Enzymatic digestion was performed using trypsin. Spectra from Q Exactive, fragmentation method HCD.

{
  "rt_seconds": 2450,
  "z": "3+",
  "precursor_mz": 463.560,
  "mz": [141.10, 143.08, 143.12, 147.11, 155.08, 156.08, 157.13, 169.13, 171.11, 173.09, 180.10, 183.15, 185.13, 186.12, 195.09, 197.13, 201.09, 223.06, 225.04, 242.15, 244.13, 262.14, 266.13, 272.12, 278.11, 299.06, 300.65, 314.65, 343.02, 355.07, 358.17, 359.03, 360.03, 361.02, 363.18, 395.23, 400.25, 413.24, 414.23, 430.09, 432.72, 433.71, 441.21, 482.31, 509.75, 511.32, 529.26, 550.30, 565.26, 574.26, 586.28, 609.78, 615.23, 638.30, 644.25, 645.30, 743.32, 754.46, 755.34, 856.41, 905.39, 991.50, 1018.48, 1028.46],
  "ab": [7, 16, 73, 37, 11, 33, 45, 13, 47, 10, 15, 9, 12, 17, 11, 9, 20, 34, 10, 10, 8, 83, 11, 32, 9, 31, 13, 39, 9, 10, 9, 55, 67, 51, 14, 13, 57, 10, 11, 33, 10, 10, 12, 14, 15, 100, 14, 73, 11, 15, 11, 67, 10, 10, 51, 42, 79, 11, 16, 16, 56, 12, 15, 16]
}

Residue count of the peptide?
The peptide is 13 residues long.

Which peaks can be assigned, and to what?
y1 +K 147.11 | y2 +D 262.14 | y8 905.39 | y9 +I 1018.48 | y9^2 509.75 | y10^2 +E 574.26 | y11^2 +A 609.78 | y12^2 +A 645.30 | b2 +VA 171.11 | b3 +A 242.15 | y2-18 244.13 | y10-18^2 565.26 | a2 143.12 | int AAE 272.12

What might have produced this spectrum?
VAAEIAERN(+0.98)GDDK (prob. 90%)

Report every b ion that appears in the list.
b2 and b3.

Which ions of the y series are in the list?
y1, y2, y8, y9, y10, y11 and y12.

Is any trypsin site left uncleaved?
After R8; 1 in total.